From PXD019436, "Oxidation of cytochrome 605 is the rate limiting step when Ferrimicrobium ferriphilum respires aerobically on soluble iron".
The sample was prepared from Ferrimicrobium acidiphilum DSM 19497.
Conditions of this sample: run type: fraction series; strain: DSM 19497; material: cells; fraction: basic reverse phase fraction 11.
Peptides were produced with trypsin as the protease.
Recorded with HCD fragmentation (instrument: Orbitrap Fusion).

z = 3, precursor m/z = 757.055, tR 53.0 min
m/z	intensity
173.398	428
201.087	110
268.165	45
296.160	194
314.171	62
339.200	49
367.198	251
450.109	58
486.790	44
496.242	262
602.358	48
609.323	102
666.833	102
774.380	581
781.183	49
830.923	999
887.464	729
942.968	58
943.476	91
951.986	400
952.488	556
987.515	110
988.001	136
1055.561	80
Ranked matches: {"(-17.03)-QALAEIISQVEALDMDEVRR": 0.90}
Molecular formula: C96H161N27O34S | Calculated mass: 2268.1420 Da | Bonds covered: 6 of 19 | Protein's organism: Ferrimicrobium acidiphilum | Neutral mass: 2268.143 Da
What each peak is:
666.833,y11^2
774.380,y13^2
830.923,y14^2
887.464,y15^2
951.986,y16^2
987.515,y17^2
296.160,b3
367.198,b4
496.242,b5
609.323,b6
943.476,y16-17^2
268.165,a3
201.087,internal AE
314.171,internal LAE
952.488,y16^2 13C